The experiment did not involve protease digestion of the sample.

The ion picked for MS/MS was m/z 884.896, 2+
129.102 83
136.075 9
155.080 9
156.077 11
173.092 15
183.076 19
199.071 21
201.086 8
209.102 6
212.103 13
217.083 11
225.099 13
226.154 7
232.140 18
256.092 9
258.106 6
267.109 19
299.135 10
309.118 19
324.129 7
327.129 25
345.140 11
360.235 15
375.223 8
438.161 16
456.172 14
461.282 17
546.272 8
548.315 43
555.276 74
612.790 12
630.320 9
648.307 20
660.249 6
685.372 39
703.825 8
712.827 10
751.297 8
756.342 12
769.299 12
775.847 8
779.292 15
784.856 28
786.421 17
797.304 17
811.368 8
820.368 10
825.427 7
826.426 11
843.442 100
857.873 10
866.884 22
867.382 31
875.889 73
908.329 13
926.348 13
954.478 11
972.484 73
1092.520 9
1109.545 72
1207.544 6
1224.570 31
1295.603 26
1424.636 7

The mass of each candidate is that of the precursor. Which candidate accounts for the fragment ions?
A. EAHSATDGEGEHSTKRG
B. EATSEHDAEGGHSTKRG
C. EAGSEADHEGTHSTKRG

The answer is C. b and y ions matched to peaks: 9 for A, 8 for B and 25 for C.

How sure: near certain
Peak annotations: 173.092: a2; 183.076: b2-H2O; 199.071: int. SE-H2O; 201.086: b2; 217.083: int. SE; 225.099: int. HS; 232.140: y2; 258.106: b3; 267.109: int. HE; 324.129: int. ADH; 327.129: b4-H2O; 345.140: b4; 360.235: y3; 456.172: b5-H2O; 461.282: y4; 546.272: y10-H2O^2; 548.315: y5; 555.276: y10^2; 612.790: y11^2; 648.307: y12^2; 660.249: b7; 685.372: y6; 703.825: y13-H2O^2; 712.827: y13^2; 756.342: y14^2; 775.847: y15-H2O^2; 779.292: b8-H2O; 784.856: y15^2; 786.421: y7; 797.304: b8; 811.368: y16-H2O^2; 820.368: y16^2; 825.427: y8-H2O; 843.442: y8; 875.889: parent-H2O^2; 908.329: b9-H2O; 926.348: b9; 954.478: y9-H2O; 972.484: y9; 1092.520: y10-NH3; 1109.545: y10; 1207.544: y11-NH3; 1224.570: y11; 1295.603: y12; 1424.636: y13